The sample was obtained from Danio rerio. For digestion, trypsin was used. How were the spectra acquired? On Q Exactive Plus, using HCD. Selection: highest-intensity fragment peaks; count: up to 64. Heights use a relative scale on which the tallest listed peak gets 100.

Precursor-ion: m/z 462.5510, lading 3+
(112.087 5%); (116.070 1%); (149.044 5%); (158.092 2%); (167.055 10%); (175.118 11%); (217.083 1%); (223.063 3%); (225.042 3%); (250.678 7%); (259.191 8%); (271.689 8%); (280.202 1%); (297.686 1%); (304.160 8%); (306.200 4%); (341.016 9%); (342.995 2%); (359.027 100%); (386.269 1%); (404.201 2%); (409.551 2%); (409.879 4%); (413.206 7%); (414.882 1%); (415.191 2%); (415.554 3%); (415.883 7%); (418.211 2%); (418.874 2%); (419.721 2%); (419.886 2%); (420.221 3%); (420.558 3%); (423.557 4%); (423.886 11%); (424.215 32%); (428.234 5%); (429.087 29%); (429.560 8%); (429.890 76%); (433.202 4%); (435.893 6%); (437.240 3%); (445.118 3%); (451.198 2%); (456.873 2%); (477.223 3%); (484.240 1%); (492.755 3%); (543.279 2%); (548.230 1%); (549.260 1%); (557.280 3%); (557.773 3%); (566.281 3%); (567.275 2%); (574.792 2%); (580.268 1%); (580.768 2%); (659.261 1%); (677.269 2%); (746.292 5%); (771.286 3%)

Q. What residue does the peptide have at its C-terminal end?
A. Arginine [R].

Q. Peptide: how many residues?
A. 8 residues long.

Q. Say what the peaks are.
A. imm. R-NH3 at 112.087; y1-NH3+ at 158.092; y1+ at 175.118; b2++ at 271.689; y2+ at 304.160; b3-H3PO4++ at 306.200; b1+ at 386.269; y3-H2O+ at 415.191; b5-H3PO4++ at 428.234; precursor-H3PO4+++ at 429.890; y3+ at 433.202; precursor-NH3+++ at 456.873; b5++ at 477.223; b6-H3PO4++ at 492.755; y4+ at 548.230; b7-H3PO4++ at 557.280; y5-H2O+ at 659.261; y5+ at 677.269; y6-H3PO4+ at 746.292

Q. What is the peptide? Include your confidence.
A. [TMT6plex]-RRS[Phospho]EDEER
Probability: 99%

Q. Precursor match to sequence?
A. The expected m/z is 462.5506, making the error +0.9 ppm.

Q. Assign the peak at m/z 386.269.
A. Peak at m/z 386.269, assigned b1+: the first residue (R), charge 1+.

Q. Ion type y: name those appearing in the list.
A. y1, y2, y3, y4 and y5.